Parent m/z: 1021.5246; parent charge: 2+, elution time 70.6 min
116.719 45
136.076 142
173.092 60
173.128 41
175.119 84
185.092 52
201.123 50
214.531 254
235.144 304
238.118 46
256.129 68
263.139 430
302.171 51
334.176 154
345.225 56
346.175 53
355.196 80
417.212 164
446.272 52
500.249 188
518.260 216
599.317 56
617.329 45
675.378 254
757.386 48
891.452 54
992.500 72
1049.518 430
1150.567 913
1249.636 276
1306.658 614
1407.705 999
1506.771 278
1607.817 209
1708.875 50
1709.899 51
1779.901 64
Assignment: YVATTVTGVTGTTN[Deamidated]QTTGLR (prob. 0.98)
Modified residues: deamidation on N14 | Chemical formula: C86H144N24O33 | Monoisotopic mass: 2041.0328 Da | Cleavages seen: 15 of 19 | Protein: Apolipophorin (2, A0A2B4RUI0) | Protein's organism: Stylophora pistillata | Neutral mass: 2041.035 Da | Order taken from the database: Y1-V2, T13-N14, Q15-T16, G18-L19
Interpreted peaks:
- immonium Y, 136.076
- internal AT, 173.092
- internal TV-CO, 173.128
- y1, 175.119
- internal TV, 201.123
- a2, 235.144
- b2, 263.139
- internal TTV, 302.171
- b3, 334.176
- y3, 345.225
- b4-H2O, 417.212
- y4, 446.272
- b5-H2O, 518.260
- b6-H2O, 617.329
- y6, 675.378
- y8, 891.452
- y9, 992.500
- y10, 1049.518
- y11, 1150.567
- y12, 1249.636
- y13, 1306.658
- y14, 1407.705
- y15, 1506.771
- y16, 1607.817
- y17, 1708.875
- y18, 1779.901

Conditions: Proteins were digested with trypsin. Mass spectrometer: Q Exactive HF.